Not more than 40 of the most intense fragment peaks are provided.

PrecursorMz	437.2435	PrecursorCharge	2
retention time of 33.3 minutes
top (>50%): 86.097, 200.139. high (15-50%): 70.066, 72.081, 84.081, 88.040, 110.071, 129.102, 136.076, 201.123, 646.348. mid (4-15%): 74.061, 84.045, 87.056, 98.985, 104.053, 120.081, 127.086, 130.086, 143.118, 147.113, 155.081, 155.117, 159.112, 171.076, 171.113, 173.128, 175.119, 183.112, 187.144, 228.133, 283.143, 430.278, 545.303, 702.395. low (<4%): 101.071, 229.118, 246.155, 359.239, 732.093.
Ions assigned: y1 +R = 175.119, y2 +A = 246.155, y3 +I = 359.239, y4 +A = 430.278, y5 +D = 545.303, y6 +T = 646.348, b2 +NL = 228.133, a1 = 87.056, a2 = 200.139, immonium T = 74.061, immonium L/I = 86.097, immonium D = 88.040
Peptide matches:
1) NLTDAIAR - 0.99
Elemental formula: C36H64N12O13
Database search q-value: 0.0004
From protein: Enhancer of mRNA-decapping protein 4 (EDC4, Q6P2E9)
Residues: 1093-1100
Organism: Homo sapiens

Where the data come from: Sample: Homo sapiens. Sample conditions: strain: M9-ENL1; material: cell lysate; extract: neutravidin pull-down with biotinylated micheliolide probe. Digestion enzyme: trypsin. Data were collected with HCD fragmentation on Q Exactive Plus.